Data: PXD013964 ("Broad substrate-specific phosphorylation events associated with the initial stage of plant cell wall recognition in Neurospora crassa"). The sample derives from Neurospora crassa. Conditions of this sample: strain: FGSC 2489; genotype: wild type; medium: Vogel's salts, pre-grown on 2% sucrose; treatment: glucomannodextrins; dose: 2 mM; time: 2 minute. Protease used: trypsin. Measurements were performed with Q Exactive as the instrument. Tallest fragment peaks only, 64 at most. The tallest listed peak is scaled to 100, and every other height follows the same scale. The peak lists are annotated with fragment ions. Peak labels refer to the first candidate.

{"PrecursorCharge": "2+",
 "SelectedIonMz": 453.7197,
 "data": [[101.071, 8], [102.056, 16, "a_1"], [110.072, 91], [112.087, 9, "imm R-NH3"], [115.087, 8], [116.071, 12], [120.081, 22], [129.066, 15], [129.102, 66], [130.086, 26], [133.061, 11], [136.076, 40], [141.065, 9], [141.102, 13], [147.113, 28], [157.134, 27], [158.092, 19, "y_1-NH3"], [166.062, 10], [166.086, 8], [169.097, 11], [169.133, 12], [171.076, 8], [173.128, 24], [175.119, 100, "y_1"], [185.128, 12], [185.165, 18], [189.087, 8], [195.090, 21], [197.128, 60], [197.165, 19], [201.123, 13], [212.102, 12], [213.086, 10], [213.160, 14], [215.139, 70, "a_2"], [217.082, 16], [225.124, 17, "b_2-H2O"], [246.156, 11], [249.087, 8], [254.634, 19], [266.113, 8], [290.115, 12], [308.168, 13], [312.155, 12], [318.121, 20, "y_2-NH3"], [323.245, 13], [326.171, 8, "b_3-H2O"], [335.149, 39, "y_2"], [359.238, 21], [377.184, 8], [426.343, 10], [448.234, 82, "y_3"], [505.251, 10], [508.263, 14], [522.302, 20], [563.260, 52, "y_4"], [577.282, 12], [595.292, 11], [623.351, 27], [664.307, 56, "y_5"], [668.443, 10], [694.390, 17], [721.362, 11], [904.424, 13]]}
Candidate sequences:
1) ELTDLC(+57.02)R (prob. 99%)
Intensity explained: 34% | Bond coverage: 5 of 6 | Stretches of unproven order: E1-L2